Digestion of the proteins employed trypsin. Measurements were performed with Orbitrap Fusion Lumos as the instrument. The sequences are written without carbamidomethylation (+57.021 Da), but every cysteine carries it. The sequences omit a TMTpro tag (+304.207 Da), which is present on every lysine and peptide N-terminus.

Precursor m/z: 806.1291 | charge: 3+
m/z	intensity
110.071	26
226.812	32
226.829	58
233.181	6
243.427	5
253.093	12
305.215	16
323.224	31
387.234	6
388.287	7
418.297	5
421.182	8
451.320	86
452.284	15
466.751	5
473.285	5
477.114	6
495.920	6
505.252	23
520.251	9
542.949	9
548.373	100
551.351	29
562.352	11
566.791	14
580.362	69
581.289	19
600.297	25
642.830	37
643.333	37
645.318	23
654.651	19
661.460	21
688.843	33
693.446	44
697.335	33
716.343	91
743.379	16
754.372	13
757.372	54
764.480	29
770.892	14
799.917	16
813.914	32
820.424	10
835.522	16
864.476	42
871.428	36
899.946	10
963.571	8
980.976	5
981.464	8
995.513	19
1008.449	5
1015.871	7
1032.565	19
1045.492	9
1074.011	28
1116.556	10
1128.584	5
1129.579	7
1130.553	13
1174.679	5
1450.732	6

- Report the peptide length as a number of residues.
  Residue count: 17.

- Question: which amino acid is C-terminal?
  It is lysine (K).

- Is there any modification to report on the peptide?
  Negative.

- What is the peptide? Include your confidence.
  FVPTDPAHDVSSVVIPK 99%

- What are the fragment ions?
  {"y1": 451.32, "y2": 548.37, "y3": 661.46, "b1": 452.28, "b2": 551.35, "b5": 864.48, "b7": 1032.57, "b9^2": 642.83, "DPAH internal": 421.18, "PAHDV internal": 520.25, "immonium H": 110.07, "tag ion": 305.22, "b9^2 iso1": 643.33}

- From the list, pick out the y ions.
  y1, y2 and y3.

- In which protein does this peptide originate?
  Pseudoazurin (Bd2567, Q6MK46), residues 27 to 43.

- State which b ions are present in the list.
  b1, b2, b5, b7 and b9.

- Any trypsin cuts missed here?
  None present.